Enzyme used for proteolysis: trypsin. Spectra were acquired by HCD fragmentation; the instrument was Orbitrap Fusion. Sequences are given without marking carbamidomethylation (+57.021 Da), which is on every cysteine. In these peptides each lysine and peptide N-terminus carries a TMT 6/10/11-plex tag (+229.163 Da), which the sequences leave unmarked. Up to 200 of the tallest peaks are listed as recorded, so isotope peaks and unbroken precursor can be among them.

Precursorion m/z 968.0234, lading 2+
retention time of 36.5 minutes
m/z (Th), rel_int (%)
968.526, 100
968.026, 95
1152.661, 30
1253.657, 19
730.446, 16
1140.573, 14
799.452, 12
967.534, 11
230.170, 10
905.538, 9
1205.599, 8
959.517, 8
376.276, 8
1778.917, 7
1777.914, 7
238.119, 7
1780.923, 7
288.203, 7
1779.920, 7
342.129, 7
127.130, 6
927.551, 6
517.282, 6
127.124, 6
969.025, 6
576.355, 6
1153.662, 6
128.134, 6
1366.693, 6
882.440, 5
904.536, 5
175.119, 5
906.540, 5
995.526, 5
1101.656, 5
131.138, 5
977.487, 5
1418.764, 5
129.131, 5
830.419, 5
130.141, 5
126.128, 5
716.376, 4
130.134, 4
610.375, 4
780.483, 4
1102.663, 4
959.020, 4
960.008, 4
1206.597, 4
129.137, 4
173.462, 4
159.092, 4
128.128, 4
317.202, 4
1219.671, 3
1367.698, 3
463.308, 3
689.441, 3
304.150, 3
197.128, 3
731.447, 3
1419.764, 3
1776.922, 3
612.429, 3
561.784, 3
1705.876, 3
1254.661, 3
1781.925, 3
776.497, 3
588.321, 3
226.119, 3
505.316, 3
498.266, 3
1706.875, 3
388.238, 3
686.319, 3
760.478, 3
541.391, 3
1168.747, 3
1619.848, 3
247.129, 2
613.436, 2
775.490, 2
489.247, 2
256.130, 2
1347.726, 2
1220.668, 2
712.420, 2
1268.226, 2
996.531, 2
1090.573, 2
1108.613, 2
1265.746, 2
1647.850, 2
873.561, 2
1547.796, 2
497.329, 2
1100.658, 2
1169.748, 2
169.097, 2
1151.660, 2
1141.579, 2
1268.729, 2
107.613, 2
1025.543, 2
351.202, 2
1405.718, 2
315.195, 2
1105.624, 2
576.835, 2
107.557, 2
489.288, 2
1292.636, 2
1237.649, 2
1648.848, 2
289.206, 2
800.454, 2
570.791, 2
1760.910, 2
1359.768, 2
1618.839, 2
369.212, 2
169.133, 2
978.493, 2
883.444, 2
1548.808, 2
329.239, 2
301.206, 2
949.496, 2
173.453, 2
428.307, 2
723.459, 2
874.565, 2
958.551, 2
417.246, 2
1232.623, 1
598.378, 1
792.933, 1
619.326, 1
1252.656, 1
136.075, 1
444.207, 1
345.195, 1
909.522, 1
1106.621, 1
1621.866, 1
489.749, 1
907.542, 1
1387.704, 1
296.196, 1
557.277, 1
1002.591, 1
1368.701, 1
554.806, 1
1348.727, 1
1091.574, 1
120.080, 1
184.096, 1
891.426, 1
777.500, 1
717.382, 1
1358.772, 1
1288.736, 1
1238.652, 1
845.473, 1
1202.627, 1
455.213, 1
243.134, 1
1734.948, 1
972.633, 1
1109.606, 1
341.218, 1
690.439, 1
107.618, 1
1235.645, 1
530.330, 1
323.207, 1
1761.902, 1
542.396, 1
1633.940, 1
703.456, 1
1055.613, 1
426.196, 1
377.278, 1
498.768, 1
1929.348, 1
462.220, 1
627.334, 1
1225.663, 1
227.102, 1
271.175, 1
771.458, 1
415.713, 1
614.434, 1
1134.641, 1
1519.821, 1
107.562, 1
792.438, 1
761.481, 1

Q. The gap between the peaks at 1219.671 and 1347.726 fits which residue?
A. The peaks are 128.055 apart, matching glutamine (Q) with residue mass 128.059.

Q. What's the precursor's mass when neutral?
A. 1934.032 Da, from (m/z − 1.00728) × 2.

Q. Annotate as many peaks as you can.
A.
175.119: y1+ +R
288.203: y2+ +L
417.246: y3+ +E
530.330: y4+ +I
730.446: y6+ +SL
845.473: y7+ +D
958.551: y8+ +I
1105.624: y9+ +F
1219.671: y10+ +N
1347.726: y11+ +Q
1418.764: y12+ +A
1547.796: y13+ +E
1618.839: y14+ +A
317.202: b1+ +S
388.238: b2+ +A
517.282: b3+ +E
588.321: b4+ +A
716.376: b5+ +Q
830.419: b6+ +N
977.487: b7+ +F
1090.573: b8+ +I
1205.599: b9+ +D
1292.636: b10+ +S
1405.718: b11+ +L
1647.850: b13+ +IE
271.175: y2-NH3+
1387.704: b11-H2O+
489.288: a3+
949.496: a7+
1619.848: a13+
959.020: parent-H2O++
959.517: parent-NH3++
968.026: parent++
120.080: imm. F
230.170: tag ion
126.128: tag reporter
127.124: tag reporter
127.130: tag reporter
128.128: tag reporter
128.134: tag reporter
129.131: tag reporter
129.137: tag reporter
130.134: tag reporter
130.141: tag reporter
131.138: tag reporter
289.206: y2+ M+1
717.382: b5+ M+1
731.447: y6+ M+1
968.526: parent++ M+1
969.025: parent++ M+2
978.493: b7+ M+1
1091.574: b8+ M+1
1106.621: y9+ M+1
1206.597: b9+ M+1
1220.668: y10+ M+1
1348.727: y11+ M+1
1419.764: y12+ M+1
1548.808: y13+ M+1
1648.848: b13+ M+1

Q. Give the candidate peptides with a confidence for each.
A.
- SAEAQNFIDSLIELR, 99%

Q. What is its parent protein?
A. Dynein regulatory complex protein 10 (IQCD, Q96DY2), residues 177 to 191.